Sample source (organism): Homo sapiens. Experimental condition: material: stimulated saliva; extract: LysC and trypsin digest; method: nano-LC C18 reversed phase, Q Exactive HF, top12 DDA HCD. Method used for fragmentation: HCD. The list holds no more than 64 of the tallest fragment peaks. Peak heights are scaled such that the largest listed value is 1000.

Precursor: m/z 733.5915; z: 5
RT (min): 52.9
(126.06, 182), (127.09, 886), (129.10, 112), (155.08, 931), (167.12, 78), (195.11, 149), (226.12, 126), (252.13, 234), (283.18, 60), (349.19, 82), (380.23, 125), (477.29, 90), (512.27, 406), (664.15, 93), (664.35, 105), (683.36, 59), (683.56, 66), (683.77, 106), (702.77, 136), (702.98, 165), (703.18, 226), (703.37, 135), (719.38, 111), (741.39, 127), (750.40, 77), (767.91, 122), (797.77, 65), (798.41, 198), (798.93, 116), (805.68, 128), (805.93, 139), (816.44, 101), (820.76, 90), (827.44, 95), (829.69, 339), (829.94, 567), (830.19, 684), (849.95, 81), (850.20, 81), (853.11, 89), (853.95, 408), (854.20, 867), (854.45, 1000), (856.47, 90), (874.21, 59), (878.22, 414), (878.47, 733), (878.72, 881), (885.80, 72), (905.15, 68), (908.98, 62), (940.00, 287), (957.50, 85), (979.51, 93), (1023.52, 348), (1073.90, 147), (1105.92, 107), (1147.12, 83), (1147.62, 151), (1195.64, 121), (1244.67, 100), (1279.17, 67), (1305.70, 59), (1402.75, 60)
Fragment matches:
  741.39 y8+
  798.41 y9+
  1023.52 y11+
  512.27 y11++
  1305.70 y14+
  1402.75 y15+
  750.40 y16++
  798.93 y17++
  827.44 y18++
  940.00 y20++
  820.76 y26+++
  1279.17 y27++
  853.11 y27+++
  979.51 y31+++
  1105.92 y35+++
  683.36 y36^5
  702.77 y37^5
  155.08 b2+
  252.13 b3+
  349.19 b4+
  129.10 y1-H2O+
  127.09 a2+
  283.18 int. PGK
  380.23 int. PPGK
  683.56 y36^5 iso1
  683.77 y36^5 iso2
  702.98 y37^5 iso1
  703.18 y37^5 iso2
  703.37 y37^5 iso3
Match: GPPPPPGKPQGPPPQGGNKPQGPPPPGKPQGPPAQGGSK
Est. probability: 0.90
Mods: none; Formula: C164H255N49O47; Bonds covered: 15 of 38; Species: Homo sapiens; Precursor neutral mass: 3662.921 Da; Stretches of unproven order: G1-P2, P5-K8, P9-P12, P14-K19, P20-Q21, P26-K28, P29-Q30, P32-K39